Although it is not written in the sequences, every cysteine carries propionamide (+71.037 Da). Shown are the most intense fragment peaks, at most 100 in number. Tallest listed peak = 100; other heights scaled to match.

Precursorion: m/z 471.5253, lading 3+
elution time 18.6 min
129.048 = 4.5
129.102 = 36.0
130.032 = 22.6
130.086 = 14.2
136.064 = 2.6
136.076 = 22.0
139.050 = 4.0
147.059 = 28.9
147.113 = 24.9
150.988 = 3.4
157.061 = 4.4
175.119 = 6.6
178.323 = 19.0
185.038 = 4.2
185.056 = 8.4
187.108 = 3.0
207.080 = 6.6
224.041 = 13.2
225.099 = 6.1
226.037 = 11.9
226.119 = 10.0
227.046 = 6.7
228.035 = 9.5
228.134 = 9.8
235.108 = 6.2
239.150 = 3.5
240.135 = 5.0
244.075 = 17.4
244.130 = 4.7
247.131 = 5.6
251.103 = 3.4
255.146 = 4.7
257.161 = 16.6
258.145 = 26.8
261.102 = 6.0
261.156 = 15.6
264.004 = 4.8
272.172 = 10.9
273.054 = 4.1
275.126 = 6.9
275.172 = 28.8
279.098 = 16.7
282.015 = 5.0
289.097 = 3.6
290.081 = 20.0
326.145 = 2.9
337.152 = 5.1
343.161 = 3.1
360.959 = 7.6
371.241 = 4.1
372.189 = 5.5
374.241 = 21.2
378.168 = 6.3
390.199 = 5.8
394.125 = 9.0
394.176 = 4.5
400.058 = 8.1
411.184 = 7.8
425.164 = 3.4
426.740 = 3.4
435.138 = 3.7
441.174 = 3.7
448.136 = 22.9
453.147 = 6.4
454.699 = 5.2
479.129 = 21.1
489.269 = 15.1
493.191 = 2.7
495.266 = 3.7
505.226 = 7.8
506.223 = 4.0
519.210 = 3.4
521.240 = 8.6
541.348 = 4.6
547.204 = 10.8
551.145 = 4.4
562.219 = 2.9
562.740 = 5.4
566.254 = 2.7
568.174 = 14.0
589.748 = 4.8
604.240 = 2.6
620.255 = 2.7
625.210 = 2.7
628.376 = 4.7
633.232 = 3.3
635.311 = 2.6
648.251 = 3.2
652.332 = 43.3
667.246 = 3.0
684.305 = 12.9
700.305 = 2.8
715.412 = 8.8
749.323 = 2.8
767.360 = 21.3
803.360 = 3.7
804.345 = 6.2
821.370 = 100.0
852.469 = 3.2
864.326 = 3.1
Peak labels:
| m/z | ion |
|---|---|
| 147.113 | y1 |
| 261.156 | y2 |
| 390.199 | y3 |
| 521.240 | y4 |
| 684.305 | y5 |
| 821.370 | y6 |
| 411.184 | y6++ |
| 454.699 | y7++ |
| 505.226 | y8++ |
| 337.152 | y8+++ |
| 562.740 | y9++ |
| 289.097 | b2 |
| 129.102 | y1-H2O |
| 130.086 | y1-NH3 |
| 244.130 | y2-NH3 |
| 372.189 | y3-H2O |
| 803.360 | y6-H2O |
| 804.345 | y6-NH3 |
| 625.210 | b10-NH3++ |
| 261.102 | a2 |
| 326.145 | TSH internal |
| 441.174 | DTSH internal |
| 136.076 | imm(Y) |
Proposed sequence: NCDTSHYMENK (prob. 0.99)
Modified residues: only the fixed ones; Mass error: +3.1 ppm; Explained intensity: 31%; Observed mass: 1411.554 Da

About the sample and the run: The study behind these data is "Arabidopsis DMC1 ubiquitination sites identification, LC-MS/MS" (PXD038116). In vitro ubiquitinated recombinant DMC1 reduced with DTT, alkylated with acrylamide, FASP trypsin digestion; nanoLC (EASY-nLC 1200, C18) on Orbitrap Fusion Lumos, data-dependent HCD MS/MS. The sample: organism: Arabidopsis thaliana; material: recombinant DMC1 protein purified from Escherichia coli; treatment: in vitro ubiquitination assay. Digestion enzyme: trypsin. Instrument = Orbitrap Fusion Lumos.